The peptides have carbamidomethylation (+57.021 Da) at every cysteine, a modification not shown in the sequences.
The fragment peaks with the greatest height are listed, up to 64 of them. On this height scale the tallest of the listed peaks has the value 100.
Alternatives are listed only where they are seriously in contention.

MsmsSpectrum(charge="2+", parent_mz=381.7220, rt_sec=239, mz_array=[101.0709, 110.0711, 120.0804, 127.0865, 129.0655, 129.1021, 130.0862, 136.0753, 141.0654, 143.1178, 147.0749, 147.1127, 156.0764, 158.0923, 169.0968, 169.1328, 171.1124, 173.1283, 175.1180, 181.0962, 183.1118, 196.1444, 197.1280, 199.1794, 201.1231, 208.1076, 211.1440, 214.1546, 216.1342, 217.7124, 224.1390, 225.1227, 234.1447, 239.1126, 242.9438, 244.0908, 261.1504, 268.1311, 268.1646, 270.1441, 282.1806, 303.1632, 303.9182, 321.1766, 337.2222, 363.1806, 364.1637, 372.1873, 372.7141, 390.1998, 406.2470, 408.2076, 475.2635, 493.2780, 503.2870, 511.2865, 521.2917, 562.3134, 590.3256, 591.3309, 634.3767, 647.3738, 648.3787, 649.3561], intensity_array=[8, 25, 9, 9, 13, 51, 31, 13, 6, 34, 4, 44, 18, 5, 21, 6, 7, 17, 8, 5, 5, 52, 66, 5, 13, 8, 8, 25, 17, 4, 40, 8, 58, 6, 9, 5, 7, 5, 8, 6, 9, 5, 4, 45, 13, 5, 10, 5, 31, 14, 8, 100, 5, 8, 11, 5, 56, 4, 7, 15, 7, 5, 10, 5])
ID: QLLSSSK
Conf.: fair
Lower-ranked matches: QIISSSK (speculative)
Neutral mass: 761.429 Da
Labelled peaks (first sequence):
147.1127,y1
234.1447,y2
321.1766,y3
408.2076,y4
521.2917,y5
261.1504,y5^2+
634.3767,y6
129.1021,y1-H2O
130.0862,y1-NH3
216.1342,y2-H2O
303.1632,y3-H2O
390.1998,y4-H2O
503.2870,y5-H2O
224.1390,b2-H2O
225.1227,b2-NH3
337.2222,b3-H2O
511.2865,b5-H2O
101.0709,a1
214.1546,a2
372.7141,precursor-H2O^2+
173.1283,int LS-CO
183.1118,int LS-H2O
201.1231,int LS

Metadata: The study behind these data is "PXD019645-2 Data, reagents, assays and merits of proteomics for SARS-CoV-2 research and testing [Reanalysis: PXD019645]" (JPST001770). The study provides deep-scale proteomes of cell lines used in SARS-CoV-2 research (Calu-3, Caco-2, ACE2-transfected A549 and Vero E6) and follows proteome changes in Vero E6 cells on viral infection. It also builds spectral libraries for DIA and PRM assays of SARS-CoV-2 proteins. Peptides were produced with trypsin as the protease. Measurements were performed with Orbitrap Fusion Lumos as the instrument.